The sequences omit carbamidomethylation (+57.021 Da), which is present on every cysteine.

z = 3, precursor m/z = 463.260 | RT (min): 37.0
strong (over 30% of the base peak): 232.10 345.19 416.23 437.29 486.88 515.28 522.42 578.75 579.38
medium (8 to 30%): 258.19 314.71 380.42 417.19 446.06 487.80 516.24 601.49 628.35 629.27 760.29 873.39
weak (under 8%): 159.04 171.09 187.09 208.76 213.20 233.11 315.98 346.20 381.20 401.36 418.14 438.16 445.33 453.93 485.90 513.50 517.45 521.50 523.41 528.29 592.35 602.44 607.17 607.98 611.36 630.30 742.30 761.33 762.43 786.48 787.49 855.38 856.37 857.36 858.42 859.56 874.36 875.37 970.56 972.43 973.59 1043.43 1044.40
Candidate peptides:
- SVEAEIMLVAIGR 99%
Mods: none; Calculated mass: 1386.7541 Da; Backbone bonds with an ion: 8 of 12; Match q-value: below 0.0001
Fragment assignments: a(2) (159.04), b(2) (187.09), y(2) (232.10), y(5)++ (258.19), y(6)++ (314.71), b(3) (315.98), y(3) (345.19), y(7)++ (380.42), y(4) (416.23), y(4) isotope (417.19), b(9)++ (486.88), y(5) (515.28), b(10)++ (522.42), b(11)++ (578.75), y(11)++ (601.49), y(6) (628.35), b(7) (760.29), b(7) isotope (761.33), b(8) (873.39), b(8) isotope (874.36), b(9) (972.43), b(9) isotope (973.59), b(10) (1043.43), b(10) isotope (1044.40)

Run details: In terms of species, the sample is from Eubacterium limosum. Experimental condition: strain: ATCC 8486; genome: CP019962.1; material: cells; treatment: gamma-butyrobetaine as growth substrate; dose: 50 mM; medium: defined anaerobic low salt medium. Digestion protease: trypsin. For these measurements the instrument was Orbitrap Fusion. Fragment m/z values are accurate only to about 0.5.